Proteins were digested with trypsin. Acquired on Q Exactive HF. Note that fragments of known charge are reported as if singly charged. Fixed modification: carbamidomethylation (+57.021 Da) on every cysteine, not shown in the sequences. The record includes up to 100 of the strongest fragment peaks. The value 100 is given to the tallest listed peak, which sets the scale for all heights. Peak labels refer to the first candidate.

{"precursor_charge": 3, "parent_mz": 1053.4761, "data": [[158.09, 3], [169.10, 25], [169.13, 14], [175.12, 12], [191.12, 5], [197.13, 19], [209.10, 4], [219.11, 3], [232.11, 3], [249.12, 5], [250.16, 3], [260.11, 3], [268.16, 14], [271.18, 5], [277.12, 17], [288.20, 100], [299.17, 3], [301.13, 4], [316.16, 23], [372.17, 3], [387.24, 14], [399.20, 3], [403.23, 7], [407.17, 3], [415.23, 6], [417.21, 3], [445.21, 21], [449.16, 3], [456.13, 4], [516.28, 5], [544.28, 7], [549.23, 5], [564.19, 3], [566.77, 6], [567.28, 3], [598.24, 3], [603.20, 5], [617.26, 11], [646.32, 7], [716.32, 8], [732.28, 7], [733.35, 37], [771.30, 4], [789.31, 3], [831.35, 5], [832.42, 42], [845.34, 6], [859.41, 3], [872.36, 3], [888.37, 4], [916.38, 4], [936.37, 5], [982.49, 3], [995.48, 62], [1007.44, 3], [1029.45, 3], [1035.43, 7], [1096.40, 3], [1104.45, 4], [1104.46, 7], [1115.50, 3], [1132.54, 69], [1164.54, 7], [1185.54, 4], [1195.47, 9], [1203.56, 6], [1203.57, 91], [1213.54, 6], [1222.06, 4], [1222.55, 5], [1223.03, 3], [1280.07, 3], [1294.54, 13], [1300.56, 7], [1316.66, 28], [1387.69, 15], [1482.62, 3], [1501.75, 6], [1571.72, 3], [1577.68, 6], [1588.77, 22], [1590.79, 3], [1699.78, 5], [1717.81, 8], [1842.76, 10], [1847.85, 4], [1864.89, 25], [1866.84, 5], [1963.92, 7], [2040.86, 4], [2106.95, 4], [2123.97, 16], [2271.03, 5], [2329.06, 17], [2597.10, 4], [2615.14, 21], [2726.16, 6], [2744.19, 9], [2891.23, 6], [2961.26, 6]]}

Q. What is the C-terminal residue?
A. Arginine, R.

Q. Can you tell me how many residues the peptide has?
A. Peptide length = 28 residues.

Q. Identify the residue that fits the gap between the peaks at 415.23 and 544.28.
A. Gap 129.05: glutamate (E), residue mass 129.04.

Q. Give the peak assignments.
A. 175.12 -> y1 +R | 288.20 -> y2 +L | 403.23 -> y3 +D | 646.32 -> y5 +NE | 733.35 -> y6 +S | 832.42 -> y7 +V | 995.48 -> y8 +Y | 1132.54 -> y9 +H | 566.77 -> y9++ | 1203.57 -> y10 +A | 1316.66 -> y11 +I | 1387.69 -> y12 +A | 1501.75 -> y13 +N | 1588.77 -> y14 +S | 1717.81 -> y15 +E | 859.41 -> y15++ | 1864.89 -> y16 +F | 2123.97 -> y18 +CV | 2271.03 -> y19 +F | 1164.54 -> y20++ +G | 2615.14 -> y23 +GDD | 2744.19 -> y24 +E | 2891.23 -> y25 +F | 197.13 -> b2 +VP | 268.16 -> b3 +A | 415.23 -> b4 +F | 544.28 -> b5 +E | 716.32 -> b7 +GD | 831.35 -> b8 +D | 888.37 -> b9 +G | 1035.43 -> b10 +F | 1195.47 -> b11 +C | 1294.54 -> b12 +V | 1842.76 -> b17 | 1213.54 -> b22++ | 158.09 -> y1-NH3 | 271.18 -> y2-NH3 | 1115.50 -> y9-NH3 | 1847.85 -> y16-NH3 | 2106.95 -> y18-NH3 | 2726.16 -> y24-H2O | 250.16 -> b3-H2O | 169.13 -> a2 | 387.24 -> a4 | 516.28 -> a5 | 1007.44 -> a10 | 169.10 -> internal PA | 191.12 -> internal AF-CO | 209.10 -> internal AH | 219.11 -> internal AF | 232.11 -> internal CV-CO | 249.12 -> internal FE-CO | 260.11 -> internal CV | 277.12 -> internal FE | 299.17 -> internal NAI | 301.13 -> internal HY | 316.16 -> internal PAF | 372.17 -> internal AHY | 407.17 -> internal FCV | 445.21 -> internal PAFE | 449.16 -> internal FEGD | 617.26 -> internal PAFEGD

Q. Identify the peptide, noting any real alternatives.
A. VPAFEGDDGFCVFESNAIAHYVSNEDLR - secure

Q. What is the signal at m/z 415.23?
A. The identity of the m/z 415.23 peak is b4: the first 4 residues (VPAF), charge 1+.

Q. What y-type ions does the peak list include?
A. y1, y2, y3, y5, y6, y7, y8, y9, y10, y11, y12, y13, y14, y15, y16, y18, y19, y20, y23, y24 and y25.